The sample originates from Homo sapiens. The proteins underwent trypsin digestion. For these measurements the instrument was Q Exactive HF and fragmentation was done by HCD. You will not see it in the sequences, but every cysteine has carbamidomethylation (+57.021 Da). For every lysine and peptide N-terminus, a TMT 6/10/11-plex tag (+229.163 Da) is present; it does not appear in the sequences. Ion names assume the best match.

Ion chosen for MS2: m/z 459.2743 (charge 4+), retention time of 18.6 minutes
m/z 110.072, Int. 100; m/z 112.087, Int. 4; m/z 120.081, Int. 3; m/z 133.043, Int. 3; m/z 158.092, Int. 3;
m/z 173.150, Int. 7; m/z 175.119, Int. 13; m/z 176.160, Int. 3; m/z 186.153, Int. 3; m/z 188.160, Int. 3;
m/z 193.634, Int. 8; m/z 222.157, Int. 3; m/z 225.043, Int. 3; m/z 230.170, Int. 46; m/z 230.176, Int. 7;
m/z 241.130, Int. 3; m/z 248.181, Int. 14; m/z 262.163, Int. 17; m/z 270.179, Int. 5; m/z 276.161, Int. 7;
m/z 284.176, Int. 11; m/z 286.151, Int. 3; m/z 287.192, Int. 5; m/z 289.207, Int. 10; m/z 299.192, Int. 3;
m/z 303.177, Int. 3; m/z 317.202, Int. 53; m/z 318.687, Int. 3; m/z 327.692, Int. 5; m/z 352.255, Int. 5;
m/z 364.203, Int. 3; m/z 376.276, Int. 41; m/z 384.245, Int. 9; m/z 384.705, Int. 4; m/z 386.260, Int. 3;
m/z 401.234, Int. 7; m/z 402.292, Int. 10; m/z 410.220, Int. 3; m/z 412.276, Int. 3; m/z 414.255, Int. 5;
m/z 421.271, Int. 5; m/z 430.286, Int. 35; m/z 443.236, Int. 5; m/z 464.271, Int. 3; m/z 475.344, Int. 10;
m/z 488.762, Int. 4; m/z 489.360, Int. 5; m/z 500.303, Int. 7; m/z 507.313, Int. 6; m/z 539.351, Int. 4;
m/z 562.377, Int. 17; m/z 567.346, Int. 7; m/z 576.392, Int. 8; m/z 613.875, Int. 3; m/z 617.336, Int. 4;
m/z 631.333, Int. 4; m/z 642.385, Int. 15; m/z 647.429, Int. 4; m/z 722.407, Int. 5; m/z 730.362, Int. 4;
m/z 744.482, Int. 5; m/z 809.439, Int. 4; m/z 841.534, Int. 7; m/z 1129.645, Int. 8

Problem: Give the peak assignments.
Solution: y1 (376.276), y2 (489.360), y3 (576.392), y4 (647.429), y5 (744.482), y6 (841.534), y6++ (421.271), y9++ (613.875), y10++ (642.385), b1 (317.202), b2 (414.255), b3++ (276.161), b8+++ (364.203), b6-H2O++ (410.220), b7-NH3++ (488.762), a1 (289.207), a2 (386.260), internal-GQTR (443.236), Imm-H (110.072), Imm-R-NH3 (112.087), cleaved tag (230.170)

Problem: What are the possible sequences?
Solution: SPHGQTRPPASLK [near certain]
Apparently also in the isolation window: SLHSCSVK (3+), giving b2 (430.286), y2 (475.344), y3 (562.377), b3 (567.346), y4 (722.407), y5 (809.439)